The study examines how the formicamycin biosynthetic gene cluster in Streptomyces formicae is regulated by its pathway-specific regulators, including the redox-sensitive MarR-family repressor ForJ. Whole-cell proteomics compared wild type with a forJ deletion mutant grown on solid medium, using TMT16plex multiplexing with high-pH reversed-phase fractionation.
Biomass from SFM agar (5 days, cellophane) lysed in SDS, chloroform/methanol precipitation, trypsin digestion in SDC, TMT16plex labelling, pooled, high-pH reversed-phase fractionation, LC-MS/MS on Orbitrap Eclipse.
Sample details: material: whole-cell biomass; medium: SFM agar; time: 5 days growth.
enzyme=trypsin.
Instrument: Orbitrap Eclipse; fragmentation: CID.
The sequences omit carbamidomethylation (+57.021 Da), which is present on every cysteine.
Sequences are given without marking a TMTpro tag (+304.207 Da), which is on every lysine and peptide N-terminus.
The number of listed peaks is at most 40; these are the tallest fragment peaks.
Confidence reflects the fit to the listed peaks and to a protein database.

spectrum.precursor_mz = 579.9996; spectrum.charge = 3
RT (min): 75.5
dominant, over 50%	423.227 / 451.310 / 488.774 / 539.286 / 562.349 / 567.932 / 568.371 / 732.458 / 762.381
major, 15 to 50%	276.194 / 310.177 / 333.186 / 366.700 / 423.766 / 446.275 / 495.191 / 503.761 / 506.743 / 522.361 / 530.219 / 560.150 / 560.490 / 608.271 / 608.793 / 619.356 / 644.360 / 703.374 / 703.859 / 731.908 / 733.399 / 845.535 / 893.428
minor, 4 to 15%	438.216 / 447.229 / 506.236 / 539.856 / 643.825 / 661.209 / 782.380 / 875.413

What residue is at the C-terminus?
Arginine (R).

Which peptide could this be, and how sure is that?
NTVIIMTTNLGTR, 99%

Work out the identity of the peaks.
y3 333.19; y8-18^2 438.22; y4 446.28; y8^2 447.23; y9^2 503.76; b3 619.36; y6-17 644.36; b4 732.46; y7 762.38; b5 845.54; y8-18 875.41; y8 893.43

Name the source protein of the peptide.
ATP-dependent Clp protease ATP-binding subunit (J4032_02715, A0ABY3WDC2), residues 656 to 668 (not unique: other genes encoding it, 1).